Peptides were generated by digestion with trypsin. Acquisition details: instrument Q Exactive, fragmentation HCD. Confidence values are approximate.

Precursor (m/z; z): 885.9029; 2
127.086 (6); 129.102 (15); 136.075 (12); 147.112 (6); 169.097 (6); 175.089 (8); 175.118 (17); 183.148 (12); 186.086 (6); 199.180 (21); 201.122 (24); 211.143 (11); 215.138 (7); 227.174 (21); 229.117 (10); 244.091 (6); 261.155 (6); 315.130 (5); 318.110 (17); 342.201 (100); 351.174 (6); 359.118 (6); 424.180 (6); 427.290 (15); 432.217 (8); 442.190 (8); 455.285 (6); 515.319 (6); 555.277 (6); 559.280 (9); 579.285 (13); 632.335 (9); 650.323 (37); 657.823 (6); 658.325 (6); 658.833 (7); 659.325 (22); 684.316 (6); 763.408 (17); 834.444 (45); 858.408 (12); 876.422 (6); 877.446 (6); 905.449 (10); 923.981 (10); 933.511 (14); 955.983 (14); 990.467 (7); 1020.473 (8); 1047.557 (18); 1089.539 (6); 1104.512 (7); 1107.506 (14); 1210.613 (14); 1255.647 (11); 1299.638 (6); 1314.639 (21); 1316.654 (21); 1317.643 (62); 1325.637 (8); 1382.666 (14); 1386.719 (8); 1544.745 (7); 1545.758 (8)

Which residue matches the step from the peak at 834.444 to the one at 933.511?
A residue mass of 99.068, that of valine (V), matches the observed gap of 99.067.

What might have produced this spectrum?
AMDAGDYNVAIAFQER (confidence 99%)

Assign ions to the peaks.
[(136.08, "immonium Y"), (175.09, "a2+"), (175.12, "y1+"), (244.09, "int DAG"), (318.11, "b3+"), (359.12, "int DAGD"), (432.22, "y3+"), (579.29, "y4+"), (650.32, "y5+"), (763.41, "y6+"), (834.44, "y7+"), (933.51, "y8+"), (1047.56, "y9+"), (1210.61, "y10+"), (1325.64, "y11+"), (1382.67, "y12+")]

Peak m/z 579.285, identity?
The peak at m/z 579.285 belongs to y4+, i.e. the last 4 residues (FQER), charge 1+.